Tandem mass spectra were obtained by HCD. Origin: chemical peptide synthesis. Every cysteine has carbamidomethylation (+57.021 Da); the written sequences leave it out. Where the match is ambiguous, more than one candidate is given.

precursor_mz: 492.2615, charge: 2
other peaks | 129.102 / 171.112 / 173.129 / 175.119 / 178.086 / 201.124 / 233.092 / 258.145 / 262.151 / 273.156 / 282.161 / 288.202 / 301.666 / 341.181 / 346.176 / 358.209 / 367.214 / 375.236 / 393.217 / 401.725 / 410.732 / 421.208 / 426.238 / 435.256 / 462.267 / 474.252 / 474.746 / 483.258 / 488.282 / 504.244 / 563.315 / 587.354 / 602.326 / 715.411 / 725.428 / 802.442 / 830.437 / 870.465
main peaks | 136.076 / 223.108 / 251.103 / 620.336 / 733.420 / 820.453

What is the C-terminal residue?
That is arginine (R).

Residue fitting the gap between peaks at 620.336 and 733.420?
A residue mass of 113.084, that of leucine or isoleucine (L/I), matches the observed gap of 113.084.

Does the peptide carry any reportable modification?
No, none.

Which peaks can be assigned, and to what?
[(136.08, "immonium Y"), (171.11, "internal-LG"), (173.13, "internal-SL-28"), (175.12, "y_1"), (201.12, "internal-SL"), (223.11, "a_2"), (233.09, "b_2-18"), (251.10, "b_2"), (258.15, "internal-SLG"), (262.15, "y_2"), (273.16, "y_5-18(2+)"), (282.16, "y_5(2+)"), (301.67, "y_6-18(2+)"), (346.18, "b_3-18"), (358.21, "y_3-17"), (367.21, "y_7(2+)"), (375.24, "y_3"), (401.73, "y_8-18(2+)"), (410.73, "y_8(2+)"), (421.21, "b_4"), (462.27, "y_4"), (483.26, "parent-18(2+)"), (504.24, "b_5-18"), (563.32, "y_5"), (602.33, "y_6-18"), (620.34, "y_6"), (715.41, "y_7-18"), (733.42, "y_7"), (802.44, "y_8-18"), (820.45, "y_8")]

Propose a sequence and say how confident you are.
YSLGTSLSR
Chance of being right: 99%
Lower-ranked matches: none